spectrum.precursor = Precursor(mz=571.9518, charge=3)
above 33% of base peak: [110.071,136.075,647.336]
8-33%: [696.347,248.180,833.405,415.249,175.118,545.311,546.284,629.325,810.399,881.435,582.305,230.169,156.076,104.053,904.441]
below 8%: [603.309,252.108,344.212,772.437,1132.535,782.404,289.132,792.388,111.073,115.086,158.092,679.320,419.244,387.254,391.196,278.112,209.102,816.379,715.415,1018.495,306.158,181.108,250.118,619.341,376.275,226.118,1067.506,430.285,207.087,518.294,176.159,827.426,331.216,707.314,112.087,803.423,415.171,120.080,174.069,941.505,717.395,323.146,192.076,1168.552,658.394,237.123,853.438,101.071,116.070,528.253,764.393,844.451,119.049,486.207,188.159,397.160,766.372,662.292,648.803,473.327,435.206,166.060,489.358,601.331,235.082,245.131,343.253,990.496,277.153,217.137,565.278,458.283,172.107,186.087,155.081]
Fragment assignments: imm H at 110.071, imm Y at 136.075, b4 at 647.336, y5 at 696.347, y6 at 833.405, b2 at 415.249, y1 at 175.118, b3 at 546.284, b4-18 at 629.325, b5 at 810.399, b6 at 881.435, y4 at 582.305, intact tag at 230.169, imm M at 104.053, y7 at 904.441, int HN at 252.108, b1 at 344.212, b8 at 1132.535, a5 at 782.404, y2-17 at 289.132, b5-18 at 792.388, imm H M+1 at 111.073, y1-17 at 158.092, y5-17 at 679.320, y3 at 419.244, a2 at 387.254, int NYL at 391.196, int NY at 278.112, int AH at 209.102, y6-17 at 816.379, b7 at 1018.495, y2 at 306.158, int AH-28 at 181.108, int NY-28 at 250.118, a4 at 619.341, y8 at 1067.506, a3 at 518.294, imm R-17 at 112.087, int HNY at 415.171, int AHN at 323.146, y9 at 1168.552, a6 at 853.438, int HNYL at 528.253, int YAHN at 486.207, int LM at 245.131, a7 at 990.496, int YL at 277.153, int LM-28 at 217.137, y4-17 at 565.278
Matches: {"[+229.1629]-NAMTYAHNYLMR": 0.99}
Formula: C72[13C]4H117N20[15N]O20S2
Bonds covered: 11 of 11
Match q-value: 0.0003
Taxon: Nematostella vectensis
Residues whose order the peaks leave open: none

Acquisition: The sample is from Nematostella vectensis. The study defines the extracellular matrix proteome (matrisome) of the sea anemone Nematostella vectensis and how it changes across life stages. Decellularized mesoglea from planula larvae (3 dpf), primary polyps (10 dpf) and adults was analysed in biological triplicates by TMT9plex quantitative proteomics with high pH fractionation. Recorded for this sample: material: decellularized mesoglea (extracellular matrix). The protein sample was treated with trypsin for digestion. Note that the instrument was Q Exactive.